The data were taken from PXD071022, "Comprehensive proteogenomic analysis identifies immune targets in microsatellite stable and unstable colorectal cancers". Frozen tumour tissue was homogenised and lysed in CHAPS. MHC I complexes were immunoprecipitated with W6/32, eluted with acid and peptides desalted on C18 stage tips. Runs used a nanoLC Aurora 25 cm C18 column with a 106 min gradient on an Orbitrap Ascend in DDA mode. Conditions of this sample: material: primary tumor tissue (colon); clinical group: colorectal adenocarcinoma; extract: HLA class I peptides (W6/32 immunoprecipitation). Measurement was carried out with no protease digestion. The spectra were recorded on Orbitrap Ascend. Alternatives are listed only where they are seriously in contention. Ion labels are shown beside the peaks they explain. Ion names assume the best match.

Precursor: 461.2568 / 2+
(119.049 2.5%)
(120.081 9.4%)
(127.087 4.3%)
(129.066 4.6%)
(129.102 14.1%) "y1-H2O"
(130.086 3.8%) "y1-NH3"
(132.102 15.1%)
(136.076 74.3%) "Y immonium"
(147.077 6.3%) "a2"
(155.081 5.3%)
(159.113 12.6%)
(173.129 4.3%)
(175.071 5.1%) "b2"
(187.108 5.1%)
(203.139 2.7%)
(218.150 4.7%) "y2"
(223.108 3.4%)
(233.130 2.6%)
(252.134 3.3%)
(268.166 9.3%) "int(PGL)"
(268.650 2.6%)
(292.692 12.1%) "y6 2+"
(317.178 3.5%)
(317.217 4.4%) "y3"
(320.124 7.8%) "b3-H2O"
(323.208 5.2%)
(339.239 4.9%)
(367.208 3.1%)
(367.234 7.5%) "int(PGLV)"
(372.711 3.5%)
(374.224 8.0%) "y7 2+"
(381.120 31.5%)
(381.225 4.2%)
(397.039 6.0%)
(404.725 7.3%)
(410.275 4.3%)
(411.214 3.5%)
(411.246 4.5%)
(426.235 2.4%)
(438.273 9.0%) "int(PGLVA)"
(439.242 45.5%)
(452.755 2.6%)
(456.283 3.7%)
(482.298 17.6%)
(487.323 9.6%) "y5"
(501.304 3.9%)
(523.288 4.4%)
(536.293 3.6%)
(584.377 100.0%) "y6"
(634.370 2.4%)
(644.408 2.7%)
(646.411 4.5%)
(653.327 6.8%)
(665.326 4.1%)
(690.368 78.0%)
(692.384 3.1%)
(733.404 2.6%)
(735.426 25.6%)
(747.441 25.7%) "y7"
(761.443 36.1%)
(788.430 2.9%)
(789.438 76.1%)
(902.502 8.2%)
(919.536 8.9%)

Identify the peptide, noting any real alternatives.
  SSYPGLVAK [0.99]